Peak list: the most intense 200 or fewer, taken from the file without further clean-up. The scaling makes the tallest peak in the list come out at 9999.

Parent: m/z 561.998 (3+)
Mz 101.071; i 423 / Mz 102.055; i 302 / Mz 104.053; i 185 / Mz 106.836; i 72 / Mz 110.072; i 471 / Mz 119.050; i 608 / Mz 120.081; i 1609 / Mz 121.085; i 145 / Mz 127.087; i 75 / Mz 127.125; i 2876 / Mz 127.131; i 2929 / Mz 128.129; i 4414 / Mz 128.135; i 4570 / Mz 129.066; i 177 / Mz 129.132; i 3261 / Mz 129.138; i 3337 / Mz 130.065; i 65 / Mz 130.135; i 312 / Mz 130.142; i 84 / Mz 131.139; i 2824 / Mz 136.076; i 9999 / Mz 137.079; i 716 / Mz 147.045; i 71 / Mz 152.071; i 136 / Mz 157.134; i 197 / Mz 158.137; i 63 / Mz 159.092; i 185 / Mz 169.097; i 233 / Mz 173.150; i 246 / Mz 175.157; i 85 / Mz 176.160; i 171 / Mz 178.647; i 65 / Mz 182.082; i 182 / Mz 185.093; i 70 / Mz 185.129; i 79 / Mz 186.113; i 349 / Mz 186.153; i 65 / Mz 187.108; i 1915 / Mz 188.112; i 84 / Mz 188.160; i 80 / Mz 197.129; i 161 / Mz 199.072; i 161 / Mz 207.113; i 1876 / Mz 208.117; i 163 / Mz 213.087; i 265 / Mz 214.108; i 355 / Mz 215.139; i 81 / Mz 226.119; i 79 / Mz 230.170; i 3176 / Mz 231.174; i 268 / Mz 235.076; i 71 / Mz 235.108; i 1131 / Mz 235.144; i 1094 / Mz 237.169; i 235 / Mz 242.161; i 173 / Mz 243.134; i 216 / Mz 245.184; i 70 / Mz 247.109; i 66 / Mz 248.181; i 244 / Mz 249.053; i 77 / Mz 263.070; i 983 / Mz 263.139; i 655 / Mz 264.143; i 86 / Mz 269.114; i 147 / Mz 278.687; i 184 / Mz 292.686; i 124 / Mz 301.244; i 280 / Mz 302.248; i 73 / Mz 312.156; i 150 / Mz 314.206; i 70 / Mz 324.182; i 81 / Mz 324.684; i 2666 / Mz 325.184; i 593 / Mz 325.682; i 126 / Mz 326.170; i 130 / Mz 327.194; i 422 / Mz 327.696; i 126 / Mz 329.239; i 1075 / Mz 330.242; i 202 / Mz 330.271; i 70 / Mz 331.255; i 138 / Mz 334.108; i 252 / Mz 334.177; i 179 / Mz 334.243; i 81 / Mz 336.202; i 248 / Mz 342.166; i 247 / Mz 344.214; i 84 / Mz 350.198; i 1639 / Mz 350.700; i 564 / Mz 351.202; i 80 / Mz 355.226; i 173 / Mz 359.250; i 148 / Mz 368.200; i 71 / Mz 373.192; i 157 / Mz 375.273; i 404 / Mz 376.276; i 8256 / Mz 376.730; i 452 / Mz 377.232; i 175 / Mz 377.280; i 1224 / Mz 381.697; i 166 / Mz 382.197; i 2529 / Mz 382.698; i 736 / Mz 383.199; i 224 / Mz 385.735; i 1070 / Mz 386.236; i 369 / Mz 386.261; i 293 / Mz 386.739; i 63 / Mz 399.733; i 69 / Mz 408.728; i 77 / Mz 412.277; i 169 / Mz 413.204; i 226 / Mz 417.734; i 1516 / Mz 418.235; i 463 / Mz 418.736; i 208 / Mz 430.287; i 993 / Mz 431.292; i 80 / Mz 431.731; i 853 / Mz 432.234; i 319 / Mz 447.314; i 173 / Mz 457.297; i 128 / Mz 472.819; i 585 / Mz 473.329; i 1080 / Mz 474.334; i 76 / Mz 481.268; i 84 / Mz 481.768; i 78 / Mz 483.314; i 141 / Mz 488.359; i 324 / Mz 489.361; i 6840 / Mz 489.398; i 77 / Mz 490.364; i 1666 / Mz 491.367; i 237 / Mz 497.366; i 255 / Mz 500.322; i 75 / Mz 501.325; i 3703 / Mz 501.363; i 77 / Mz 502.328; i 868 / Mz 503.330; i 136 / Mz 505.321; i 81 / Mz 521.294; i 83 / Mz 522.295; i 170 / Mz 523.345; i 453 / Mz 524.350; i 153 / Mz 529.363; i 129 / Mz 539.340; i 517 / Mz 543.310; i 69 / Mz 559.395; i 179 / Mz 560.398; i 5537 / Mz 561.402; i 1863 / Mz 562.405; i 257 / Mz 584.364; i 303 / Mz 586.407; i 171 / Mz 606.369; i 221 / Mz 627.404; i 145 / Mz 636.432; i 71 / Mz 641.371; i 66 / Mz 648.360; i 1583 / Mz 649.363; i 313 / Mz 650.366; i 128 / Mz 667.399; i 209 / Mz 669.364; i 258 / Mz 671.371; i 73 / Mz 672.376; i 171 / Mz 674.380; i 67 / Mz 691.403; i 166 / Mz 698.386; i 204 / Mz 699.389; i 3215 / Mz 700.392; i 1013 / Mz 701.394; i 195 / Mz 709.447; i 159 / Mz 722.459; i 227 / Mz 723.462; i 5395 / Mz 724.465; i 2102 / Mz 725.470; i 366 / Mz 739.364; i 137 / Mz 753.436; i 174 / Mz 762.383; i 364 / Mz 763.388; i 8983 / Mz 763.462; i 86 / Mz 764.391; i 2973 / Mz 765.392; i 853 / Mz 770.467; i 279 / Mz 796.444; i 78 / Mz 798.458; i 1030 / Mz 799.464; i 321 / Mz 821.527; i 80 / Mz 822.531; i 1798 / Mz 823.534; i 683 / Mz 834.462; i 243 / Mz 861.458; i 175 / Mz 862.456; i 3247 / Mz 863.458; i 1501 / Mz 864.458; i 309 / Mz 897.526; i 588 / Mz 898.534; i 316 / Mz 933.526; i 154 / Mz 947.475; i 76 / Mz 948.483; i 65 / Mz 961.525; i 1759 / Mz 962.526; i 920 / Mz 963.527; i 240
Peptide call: [+229.1629]-VTAM[+15.9949]DVVYALK[+229.1629]
Certainty: confident
Competing matches: none found
Monoisotopic mass: 1682.9683 Da; Share of listed intensity explained: 72%; Cleavages seen: 9 of 10; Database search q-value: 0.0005; Observed mass: 1682.972 Da
Fragment matches: M immonium 104.053, reporter 127.125, reporter 127.131, reporter 128.129, reporter 128.135, reporter 129.132, reporter 129.138, reporter 130.135, reporter 130.142, reporter 131.139, Y immonium 136.076, Y immonium isotope 137.079, int. AL-CO 157.134, int. AL-CO isotope 158.137, int. AL 185.129, int. YA-CO 207.113, int. YA-CO isotope 208.117, cleaved tag 230.170, cleaved tag isotope 231.174, int. M[+15.9949]D-CO 235.076, int. YA 235.108, int. VY-CO 235.144, y2++ 245.184, int. M[+15.9949]D 263.070, int. VY 263.139, int. VY isotope 264.143, a1 301.244, a1 isotope 302.248, b1 329.239, b1 isotope 330.242, int. AM[+15.9949]D 334.108, int. VYA 334.177, y1-NH3 359.250, y1 376.276, y1 isotope 377.280, b2-H2O 412.277, b2 430.287, b2 isotope 431.292, a3 473.329, a3 isotope 474.334, b3-H2O 483.314, y2 489.361, y2 isotope 490.364, y2 2nd isotope 491.367, b3 501.325, b3 isotope 502.328, b3 2nd isotope 503.330, b4-CH4SO 584.364, b4 648.360, b4 isotope 649.363, b4 2nd isotope 650.366, b5-CH4SO 699.389, b5-CH4SO isotope 700.392, b5-CH4SO 2nd isotope 701.394, y4 723.462, y4 isotope 724.465, y4 2nd isotope 725.470, b5 763.388, b5 isotope 764.391, b5 2nd isotope 765.392, b6-CH4SO 798.458, b6-CH4SO isotope 799.464, y5 822.531, y5 isotope 823.534, a6 834.462, b6 862.456, b6 isotope 863.458, b6 2nd isotope 864.458, b7-CH4SO 897.526, b7-CH4SO isotope 898.534, a7 933.526, b7 961.525, b7 isotope 962.526, b7 2nd isotope 963.527

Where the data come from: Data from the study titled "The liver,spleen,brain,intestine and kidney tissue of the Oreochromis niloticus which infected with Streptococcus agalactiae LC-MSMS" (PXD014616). This one is from Oreochromis niloticus niloticus. Proteolysis was carried out with trypsin. These are HCD spectra acquired on Q Exactive.